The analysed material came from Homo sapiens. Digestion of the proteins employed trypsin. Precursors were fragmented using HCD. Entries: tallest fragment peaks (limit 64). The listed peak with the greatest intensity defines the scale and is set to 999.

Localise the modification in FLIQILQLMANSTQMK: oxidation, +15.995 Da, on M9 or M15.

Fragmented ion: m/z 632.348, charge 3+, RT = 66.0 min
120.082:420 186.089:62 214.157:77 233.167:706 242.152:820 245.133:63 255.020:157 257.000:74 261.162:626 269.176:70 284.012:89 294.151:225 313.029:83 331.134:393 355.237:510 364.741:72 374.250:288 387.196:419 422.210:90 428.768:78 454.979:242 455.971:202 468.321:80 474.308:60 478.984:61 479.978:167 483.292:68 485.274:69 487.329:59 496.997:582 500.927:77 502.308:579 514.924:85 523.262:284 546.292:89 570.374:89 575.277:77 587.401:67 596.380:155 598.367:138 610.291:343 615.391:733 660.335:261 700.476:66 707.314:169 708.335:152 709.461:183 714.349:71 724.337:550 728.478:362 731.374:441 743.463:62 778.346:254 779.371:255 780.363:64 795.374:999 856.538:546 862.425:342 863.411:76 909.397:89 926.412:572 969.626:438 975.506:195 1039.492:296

Evidence: y(5) at 610.291, y(6) at 724.337 and y(7) at 795.374. Fits M15. Does not fit M9. The peptide is FLIQILQLMANSTQM(+15.99)K; the site is M15.

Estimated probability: 0.99
Marked peaks: 120.082 -> Imm-F, 186.089 -> internal-AN, 214.157 -> internal-IQ-CO, 233.167 -> a(2), 242.152 -> internal-IQ, 245.133 -> internal-LM, 261.162 -> b(2), 294.151 -> y(2), 355.237 -> internal-LIQ, 374.250 -> b(3), 422.210 -> y(3), 468.321 -> internal-LIQI, 474.308 -> a(4), 485.274 -> b(4)-NH3, 502.308 -> b(4), 523.262 -> y(4), 546.292 -> y(5)-CH4SO, 575.277 -> y(10)-H2O++, 587.401 -> a(5), 598.367 -> b(5)-NH3, 610.291 -> y(5), 615.391 -> b(5), 660.335 -> y(6)-CH4SO, 707.314 -> y(6)-NH3, 724.337 -> y(6), 728.478 -> b(6), 731.374 -> y(7)-CH4SO, 778.346 -> y(7)-NH3, 795.374 -> y(7), 856.538 -> b(7), 909.397 -> y(8)-NH3, 926.412 -> y(8), 969.626 -> b(8), 975.506 -> y(9)-CH4SO, 1039.492 -> y(9)